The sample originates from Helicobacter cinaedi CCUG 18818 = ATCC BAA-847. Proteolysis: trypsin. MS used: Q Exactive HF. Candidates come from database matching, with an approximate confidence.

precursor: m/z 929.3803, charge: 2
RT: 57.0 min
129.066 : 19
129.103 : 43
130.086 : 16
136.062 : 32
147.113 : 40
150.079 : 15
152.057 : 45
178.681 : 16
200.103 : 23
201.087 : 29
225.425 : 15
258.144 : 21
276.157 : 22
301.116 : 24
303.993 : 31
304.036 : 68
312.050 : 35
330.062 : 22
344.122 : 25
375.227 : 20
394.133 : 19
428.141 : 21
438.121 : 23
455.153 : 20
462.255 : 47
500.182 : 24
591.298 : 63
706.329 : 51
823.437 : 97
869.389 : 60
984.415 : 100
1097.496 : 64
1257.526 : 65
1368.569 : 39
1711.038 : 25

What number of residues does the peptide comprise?
The peptide is 16 residues long.

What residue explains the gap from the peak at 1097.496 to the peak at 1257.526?
The spacing comes out at 160.030. That corresponds to cysteine (C) with carbamidomethylation, residue mass 160.031.

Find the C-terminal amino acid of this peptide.
Lysine [K].

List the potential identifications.
GDNGEQC[Carbamidomethyl]LDYDESVEK, probability 99%

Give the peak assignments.
y1-H2O 129.103 | y1-NH3 130.086 | y1 147.113 | y2-H2O 258.144 | y2 276.157 | int. NGE 301.116 | b4 344.122 | y3 375.227 | b5-H2O 455.153 | y4 462.255 | y5 591.298 | y6 706.329 | y7 869.389 | y8 984.415 | y9 1097.496 | y10 1257.526 | y11-NH3 1368.569

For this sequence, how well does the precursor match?
Computed m/z 929.3758, giving +4.8 ppm error.

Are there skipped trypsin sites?
Count: 0.

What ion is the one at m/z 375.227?
m/z 375.227 is assigned as y3, that is, the last 3 residues (VEK), charge 1+.

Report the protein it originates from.
CRISPR-associated endonuclease Cas9 (csn1, A0ABN0BEA2), residues 434 to 449.